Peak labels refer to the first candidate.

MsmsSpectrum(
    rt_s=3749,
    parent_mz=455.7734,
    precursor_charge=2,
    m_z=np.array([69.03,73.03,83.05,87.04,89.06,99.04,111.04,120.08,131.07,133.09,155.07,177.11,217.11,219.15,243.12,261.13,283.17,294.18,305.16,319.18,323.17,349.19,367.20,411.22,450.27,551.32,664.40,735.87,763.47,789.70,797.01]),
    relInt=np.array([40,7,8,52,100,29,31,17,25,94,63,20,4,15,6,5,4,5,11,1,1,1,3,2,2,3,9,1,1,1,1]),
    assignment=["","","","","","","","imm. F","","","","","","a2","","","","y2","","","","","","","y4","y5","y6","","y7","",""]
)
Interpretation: FVITGVFK
Confidence in the match: probable
Molecular formula: C46H71N9O10; Intensity explained: 9%; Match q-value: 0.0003; Protein: Replication factor C subunit 1 (PF3D7_0219600, O96271); Position in protein: 218-225; Taxon: Plasmodium falciparum; Measured neutral mass: 909.532 Da; Order not fixed by the main ion series: G5-V6, F7-K8

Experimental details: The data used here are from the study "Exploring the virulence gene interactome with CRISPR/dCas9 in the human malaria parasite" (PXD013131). The sample under study is from Plasmodium falciparum 3D7. Experimental condition: strain: 3D7. Digest: trypsin. MS2 spectra: HCD, acquired on Q Exactive HF-X.